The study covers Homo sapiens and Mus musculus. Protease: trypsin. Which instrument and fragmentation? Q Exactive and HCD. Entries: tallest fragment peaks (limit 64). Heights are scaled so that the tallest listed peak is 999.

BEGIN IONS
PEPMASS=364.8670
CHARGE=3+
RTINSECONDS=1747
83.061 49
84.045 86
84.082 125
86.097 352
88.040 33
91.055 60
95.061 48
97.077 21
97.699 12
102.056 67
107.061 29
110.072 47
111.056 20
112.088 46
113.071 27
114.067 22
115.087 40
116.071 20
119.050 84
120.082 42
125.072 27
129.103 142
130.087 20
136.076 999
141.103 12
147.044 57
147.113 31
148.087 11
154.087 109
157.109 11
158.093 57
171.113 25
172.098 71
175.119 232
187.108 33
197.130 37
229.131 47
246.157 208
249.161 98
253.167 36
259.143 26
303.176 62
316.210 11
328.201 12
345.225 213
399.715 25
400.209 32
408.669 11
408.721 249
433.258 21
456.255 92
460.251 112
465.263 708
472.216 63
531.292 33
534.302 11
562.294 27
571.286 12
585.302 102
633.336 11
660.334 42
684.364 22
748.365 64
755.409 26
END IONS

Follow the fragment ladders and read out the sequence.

The 3+ precursor ion, m/z 364.8670, has neutral mass 1091.579 Da.

In the y series, reading runs from the C-terminus and begins at water plus a proton (19.018):
y1 175.119: +156.101 = R
y2 246.157: +71.038 = A
y3 345.225: +99.068 = V
y4 460.251: +115.026 = D
y5 531.292: +71.041 = A
y6 660.334: +129.042 = E
Whole peptide (MH+) minus the last y ion: 432.25 = a gap (residues unknown)

Reading from the N-terminal end, the b series starts at a proton (1.007):
b 433.258: +432.251 = a gap (residues unknown)
b 562.294: +129.036 = E
b 633.336: +71.042 = A
b 748.365: +115.029 = D
Gap from the last b ion to MH+ - H2O: 326.21 = a gap (residues unknown)

Sequence with mass gaps: <432.251>EADVAR.

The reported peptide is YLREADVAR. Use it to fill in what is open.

YLR weighs 432.249, for the gap of 432.251.
Its calculated mass is 1091.572 Da, and the precursor gives 1091.579.

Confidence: high, 99%
Annotation: 84.05 imm(E-H2O); 86.10 imm(L/I); 88.04 imm(D); 102.06 imm(E); 112.09 imm(R-NH3); 136.08 imm(Y); 157.11 y1-H2O; 158.09 y1-NH3; 171.11 int. VA; 175.12 y1; 229.13 y2-NH3; 246.16 y2; 249.16 a2; 259.14 b2-H2O; 328.20 y3-NH3; 345.23 y3; 399.72 y7-H2O++; 400.21 y7-NH3++; 408.72 y7++; 433.26 b3; 456.26 y8-H2O++; 460.25 y4; 465.26 y8++; 472.22 int. READ; 531.29 y5; 534.30 a4; 562.29 b4; 633.34 b5; 660.33 y6; 748.37 b6